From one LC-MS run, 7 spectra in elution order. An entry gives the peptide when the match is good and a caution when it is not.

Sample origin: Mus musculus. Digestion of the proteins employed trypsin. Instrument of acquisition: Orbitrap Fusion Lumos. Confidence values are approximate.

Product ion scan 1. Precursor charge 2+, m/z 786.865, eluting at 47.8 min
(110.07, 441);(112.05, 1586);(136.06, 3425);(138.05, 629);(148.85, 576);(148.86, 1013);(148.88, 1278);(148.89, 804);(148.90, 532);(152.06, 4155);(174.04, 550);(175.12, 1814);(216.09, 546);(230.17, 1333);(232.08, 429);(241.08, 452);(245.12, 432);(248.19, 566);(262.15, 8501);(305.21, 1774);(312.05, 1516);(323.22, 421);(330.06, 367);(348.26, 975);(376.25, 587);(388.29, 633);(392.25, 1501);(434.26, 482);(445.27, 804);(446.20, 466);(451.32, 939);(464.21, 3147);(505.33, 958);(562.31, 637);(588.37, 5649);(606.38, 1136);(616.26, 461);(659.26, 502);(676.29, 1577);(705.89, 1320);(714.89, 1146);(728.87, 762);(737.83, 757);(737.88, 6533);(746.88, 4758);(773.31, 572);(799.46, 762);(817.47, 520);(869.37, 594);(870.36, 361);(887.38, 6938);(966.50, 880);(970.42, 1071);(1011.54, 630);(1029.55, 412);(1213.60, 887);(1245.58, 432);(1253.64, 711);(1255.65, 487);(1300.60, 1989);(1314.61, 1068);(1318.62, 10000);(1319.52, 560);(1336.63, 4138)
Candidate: [+304.2071]-SLT[+79.9663]PNPDSDSR
Conf.: 99%
PTMs: a TMTpro tag on the N-terminus and phosphorylation on T3
Molecular formula: C55[13C]7H103N16[15N]2O27P
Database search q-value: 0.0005
Source protein: Isoform 1 of Uracil-DNA glycosylase (Ung, P97931-2)
Stretches of unproven order: P4-N5, P6-D7, S8-D9
Matched peaks:
175.12	y(1)
262.15	y(2)
464.21	y(4)
676.29	y(6)
887.38	y(8)
392.25	b(1)
505.33	b(2)
245.12	y(2)-NH3
446.20	y(4)-H2O
659.26	y(6)-NH3
773.31	y(7)-NH3
869.37	y(8)-H2O
870.36	y(8)-NH3
970.42	y(9)-H3PO4
588.37	b(3)-H3PO4
799.46	b(5)-H3PO4
1011.54	b(7)-H3PO4
1213.60	b(9)-H3PO4
737.88	parent-H3PO4^2
305.21	tag ion

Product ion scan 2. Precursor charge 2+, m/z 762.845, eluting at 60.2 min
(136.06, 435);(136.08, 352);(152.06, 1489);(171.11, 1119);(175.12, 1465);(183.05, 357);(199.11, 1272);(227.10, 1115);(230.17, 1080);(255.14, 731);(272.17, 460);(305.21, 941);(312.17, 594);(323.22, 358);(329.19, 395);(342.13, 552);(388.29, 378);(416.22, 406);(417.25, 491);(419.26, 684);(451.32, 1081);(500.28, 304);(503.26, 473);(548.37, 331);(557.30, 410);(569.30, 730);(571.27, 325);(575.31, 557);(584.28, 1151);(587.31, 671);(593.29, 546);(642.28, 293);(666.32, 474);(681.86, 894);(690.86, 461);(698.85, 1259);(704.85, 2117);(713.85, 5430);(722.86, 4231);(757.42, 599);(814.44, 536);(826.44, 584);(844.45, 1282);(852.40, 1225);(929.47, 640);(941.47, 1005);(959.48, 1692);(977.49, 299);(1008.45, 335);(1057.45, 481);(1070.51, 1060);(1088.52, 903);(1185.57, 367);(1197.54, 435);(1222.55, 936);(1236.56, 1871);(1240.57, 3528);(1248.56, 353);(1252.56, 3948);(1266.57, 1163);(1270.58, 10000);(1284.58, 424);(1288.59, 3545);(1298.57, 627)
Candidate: [+304.2071]-NSS[+79.9663]WYSSGPR
Conf.: 70%
Next best: [+304.2071]-NS[+79.9663]SWYSSGPR (prob. 25%)
Source protein: Spermatogenesis-associated serine-rich protein 2 (Spats2, Q8K1N4)
Matched peaks for the leading candidate:
175.12	y(1)
272.17	y(2)
329.19	y(3)
416.22	y(4)
503.26	y(5)
666.32	y(6)
852.40	y(7)
419.26	b(1)
255.14	y(2)-NH3
312.17	y(3)-NH3
1008.45	y(9)-H3PO4
575.31	b(3)-H3PO4
713.85	parent-H3PO4^2
136.08	imm. Y
305.21	tag ion

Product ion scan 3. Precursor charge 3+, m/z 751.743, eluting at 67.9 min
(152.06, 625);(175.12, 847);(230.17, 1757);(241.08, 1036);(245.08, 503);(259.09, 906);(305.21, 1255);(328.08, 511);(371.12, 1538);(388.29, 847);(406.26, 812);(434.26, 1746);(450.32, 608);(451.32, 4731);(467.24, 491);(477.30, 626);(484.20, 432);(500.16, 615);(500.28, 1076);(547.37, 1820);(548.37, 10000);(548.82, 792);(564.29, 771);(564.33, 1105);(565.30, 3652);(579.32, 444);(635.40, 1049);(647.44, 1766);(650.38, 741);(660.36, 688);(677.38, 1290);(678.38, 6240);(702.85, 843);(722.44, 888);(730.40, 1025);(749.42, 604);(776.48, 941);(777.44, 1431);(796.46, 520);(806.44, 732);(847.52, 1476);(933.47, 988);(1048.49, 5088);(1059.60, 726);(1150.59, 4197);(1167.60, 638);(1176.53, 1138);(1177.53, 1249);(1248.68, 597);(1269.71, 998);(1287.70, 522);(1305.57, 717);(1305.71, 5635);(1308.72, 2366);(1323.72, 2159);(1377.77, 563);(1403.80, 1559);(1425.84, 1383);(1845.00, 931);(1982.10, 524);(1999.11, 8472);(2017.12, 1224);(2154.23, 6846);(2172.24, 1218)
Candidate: [+304.2071]-TASPS[+79.9663]PLRPDAPVEK[+304.2071]
Conf.: 99%
PTMs: a TMTpro tag on the N-terminus, phosphorylation on S5 and a TMTpro tag on K15
Molecular formula: C84[13C]14H164N21[15N]4O32P
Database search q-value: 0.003
Source protein: Chromodomain-helicase-DNA-binding protein 8 (Chd8, Q09XV5)
Stretches of unproven order: P4-S5, P6-R8, P9-D10, P12-E14
Matched peaks:
451.32	y(1)
776.48	y(4)
847.52	y(5)
1059.60	y(7)
1425.84	y(10)
406.26	b(1)
477.30	b(2)
564.33	b(3)
796.46	y(12)-H3PO4^2
730.40	b(5)-H3PO4
548.82	b(8)-H3PO4^2
1308.72	b(10)-H3PO4
305.21	tag ion

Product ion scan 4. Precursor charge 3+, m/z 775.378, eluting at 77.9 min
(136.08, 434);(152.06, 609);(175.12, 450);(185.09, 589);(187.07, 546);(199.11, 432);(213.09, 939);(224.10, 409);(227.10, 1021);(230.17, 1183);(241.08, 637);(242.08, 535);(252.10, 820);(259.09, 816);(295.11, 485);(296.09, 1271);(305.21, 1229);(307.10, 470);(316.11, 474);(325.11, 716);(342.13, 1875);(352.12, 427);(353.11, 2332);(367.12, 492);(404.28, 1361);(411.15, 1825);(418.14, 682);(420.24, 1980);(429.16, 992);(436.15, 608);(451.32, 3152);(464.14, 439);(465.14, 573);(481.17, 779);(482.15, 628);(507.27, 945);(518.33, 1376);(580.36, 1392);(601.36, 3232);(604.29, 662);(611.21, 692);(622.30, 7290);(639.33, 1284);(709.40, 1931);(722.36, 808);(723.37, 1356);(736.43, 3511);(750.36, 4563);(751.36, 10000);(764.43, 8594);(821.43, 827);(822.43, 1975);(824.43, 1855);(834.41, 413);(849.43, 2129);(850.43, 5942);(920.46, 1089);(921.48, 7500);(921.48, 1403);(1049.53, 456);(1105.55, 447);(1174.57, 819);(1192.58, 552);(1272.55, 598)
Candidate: [+304.2071]-VNT[+79.9663]YPEDSLPDEEK[+304.2071]
Conf.: 99%
PTMs: a TMTpro tag on the N-terminus, phosphorylation on T3 and a TMTpro tag on K14
Molecular formula: C86[13C]14H157N18[15N]4O38P
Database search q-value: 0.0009
Source protein: Mitogen-activated protein kinase kinase kinase kinase 5 (Map4k5, Q8BPM2)
Stretches of unproven order: T3-L9
Matched peaks:
451.32	y(1)
580.36	y(2)
709.40	y(3)
824.43	y(4)
921.48	y(5)
404.28	b(1)
518.33	b(2)
601.36	b(3)-H3PO4
764.43	b(4)-H3PO4
1105.55	b(7)-H3PO4
1192.58	b(8)-H3PO4
1272.55	b(8)-H2O
342.13	internal PED
429.16	internal PEDS
136.08	imm. Y
305.21	tag ion

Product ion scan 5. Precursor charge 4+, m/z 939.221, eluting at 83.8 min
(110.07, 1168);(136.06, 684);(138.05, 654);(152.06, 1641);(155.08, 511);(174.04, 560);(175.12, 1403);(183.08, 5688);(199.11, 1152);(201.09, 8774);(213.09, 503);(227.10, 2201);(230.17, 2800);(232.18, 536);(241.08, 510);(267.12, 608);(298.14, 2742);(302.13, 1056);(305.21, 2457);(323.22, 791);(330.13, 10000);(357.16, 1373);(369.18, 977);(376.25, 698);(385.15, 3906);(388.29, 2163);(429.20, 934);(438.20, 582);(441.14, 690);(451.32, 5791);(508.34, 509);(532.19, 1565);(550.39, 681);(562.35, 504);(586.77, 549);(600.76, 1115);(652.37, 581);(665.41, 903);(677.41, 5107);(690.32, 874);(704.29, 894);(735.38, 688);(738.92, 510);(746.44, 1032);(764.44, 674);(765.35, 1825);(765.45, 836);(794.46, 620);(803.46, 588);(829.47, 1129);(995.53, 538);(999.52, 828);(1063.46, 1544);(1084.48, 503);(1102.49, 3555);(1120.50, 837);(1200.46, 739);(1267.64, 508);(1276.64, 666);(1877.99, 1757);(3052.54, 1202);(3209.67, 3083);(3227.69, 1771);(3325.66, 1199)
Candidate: [+42.0106]-SAEVPEAASAEEQK[+304.2071]EMEDK[+304.2071]VT[+79.9663]SPEK[+304.2071]
Conf.: 45%
Next best: [+42.0106]-SAEVPEAASAEEQK[+304.2071]EMEDK[+304.2071]VTS[+79.9663]PEK[+304.2071] (prob. 40%)
Source protein: cAMP-regulated phosphoprotein 19 (Arpp19, P56212)
Matched peaks for the leading candidate:
451.32	y(1)
677.41	y(3)
764.44	y(4)
738.92	y(7)^2
3325.66	y(21)
201.09	b(2)
330.13	b(3)
429.20	b(4)
1084.48	b(11)
562.35	y(2)-H2O
746.44	y(4)-H2O
3227.69	y(21)-H3PO4
183.08	b(2)-H2O
302.13	a(3)
199.11	internal PE-CO
227.10	internal PE
298.14	internal PEA
369.18	internal PEAA
305.21	tag ion

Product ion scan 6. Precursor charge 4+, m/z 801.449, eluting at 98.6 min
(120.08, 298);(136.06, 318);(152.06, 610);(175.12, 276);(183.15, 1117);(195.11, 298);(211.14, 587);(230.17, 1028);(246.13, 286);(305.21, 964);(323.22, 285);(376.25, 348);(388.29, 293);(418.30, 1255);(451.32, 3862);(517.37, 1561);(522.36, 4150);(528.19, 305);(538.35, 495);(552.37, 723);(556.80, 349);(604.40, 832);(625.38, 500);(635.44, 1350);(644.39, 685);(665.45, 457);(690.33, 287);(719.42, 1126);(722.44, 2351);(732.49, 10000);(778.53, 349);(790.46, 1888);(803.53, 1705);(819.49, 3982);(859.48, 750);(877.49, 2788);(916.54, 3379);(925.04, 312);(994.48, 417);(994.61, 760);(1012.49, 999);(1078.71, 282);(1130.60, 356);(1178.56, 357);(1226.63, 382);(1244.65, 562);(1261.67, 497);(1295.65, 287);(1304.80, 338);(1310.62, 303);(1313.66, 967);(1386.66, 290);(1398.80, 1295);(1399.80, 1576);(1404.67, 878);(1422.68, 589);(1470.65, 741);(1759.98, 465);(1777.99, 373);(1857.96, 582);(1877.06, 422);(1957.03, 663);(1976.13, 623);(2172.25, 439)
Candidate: [+304.2071]-AILSEQNRIS[+79.9663]PPPSVVLTPPPSSK[+304.2071]
Conf.: 40%
Next best: [+304.2071]-AILSEQNRISPPPSVVLT[+79.9663]PPPSSK[+304.2071] (prob. 30%); [+304.2071]-AILS[+79.9663]EQNRISPPPSVVLTPPPSSK[+304.2071] (prob. 10%); [+304.2071]-AILSEQNRISPPPS[+79.9663]VVLTPPPSSK[+304.2071] (prob. 10%)
Source protein: G1/S-specific cyclin-E1 (Ccne1, Q61457)
Matched peaks for the leading candidate:
451.32	y(1)
538.35	y(2)
625.38	y(3)
722.44	y(4)
819.49	y(5)
916.54	y(6)
376.25	b(1)
1398.80	b(10)-H3PO4
305.21	tag ion
1399.80	b(10)-H3PO4 isotope

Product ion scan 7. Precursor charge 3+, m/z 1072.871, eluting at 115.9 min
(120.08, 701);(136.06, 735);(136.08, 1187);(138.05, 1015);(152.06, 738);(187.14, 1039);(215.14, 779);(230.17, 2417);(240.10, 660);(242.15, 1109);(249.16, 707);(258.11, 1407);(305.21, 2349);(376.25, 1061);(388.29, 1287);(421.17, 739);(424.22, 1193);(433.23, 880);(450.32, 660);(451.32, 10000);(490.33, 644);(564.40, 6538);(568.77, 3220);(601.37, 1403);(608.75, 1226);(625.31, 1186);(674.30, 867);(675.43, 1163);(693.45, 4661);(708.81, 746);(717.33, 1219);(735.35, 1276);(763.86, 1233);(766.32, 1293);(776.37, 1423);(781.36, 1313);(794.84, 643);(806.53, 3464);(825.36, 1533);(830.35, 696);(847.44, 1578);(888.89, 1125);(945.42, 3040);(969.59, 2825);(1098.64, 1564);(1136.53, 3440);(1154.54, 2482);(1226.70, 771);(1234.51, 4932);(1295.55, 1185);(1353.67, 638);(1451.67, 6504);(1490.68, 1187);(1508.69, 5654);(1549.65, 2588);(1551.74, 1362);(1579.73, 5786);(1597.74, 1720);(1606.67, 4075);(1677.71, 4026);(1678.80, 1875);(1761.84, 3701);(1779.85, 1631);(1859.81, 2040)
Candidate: [+304.2071]-ARS[+79.9663]MDSSDLSDGAVTLQEYLELK[+304.2071]
Conf.: 98%
PTMs: a TMTpro tag on the N-terminus, phosphorylation on S3 and a TMTpro tag on K23
Molecular formula: C122[13C]14H225N30[15N]4O50PS
Source protein: ARF GTPase-activating protein GIT1 (Git1, Q68FF6)
Stretches of unproven order: R2-D5, S6-D8, S10-D11, T15-L16
Matched peaks:
451.32	y(1)
564.40	y(2)
693.45	y(3)
806.53	y(4)
969.59	y(5)
1098.64	y(6)
1226.70	y(7)
376.25	b(1)
945.42	b(5)
1234.51	b(8)
674.30	b(9)^2
1549.65	b(11)
1606.67	b(12)
1677.71	b(13)
888.89	b(14)^2
675.43	y(3)-H2O
601.37	b(3)-H3PO4
847.44	b(5)-H3PO4
424.22	b(5)-H3PO4^2
1136.53	b(8)-H3PO4
568.77	b(8)-H3PO4^2
608.75	b(8)-H2O^2
625.31	b(9)-H3PO4^2
708.81	b(10)-H2O^2
1451.67	b(11)-H3PO4
766.32	b(11)-H2O^2
1508.69	b(12)-H3PO4
794.84	b(12)-H2O^2
1579.73	b(13)-H3PO4
830.35	b(13)-H2O^2
1678.80	b(14)-H3PO4
1779.85	b(15)-H3PO4
1859.81	b(15)-H2O
187.14	internal TL-CO
215.14	internal TL
240.10	internal QE-H2O
242.15	internal LQ
258.11	internal QE
421.17	internal QEY
136.08	imm. Y
305.21	tag ion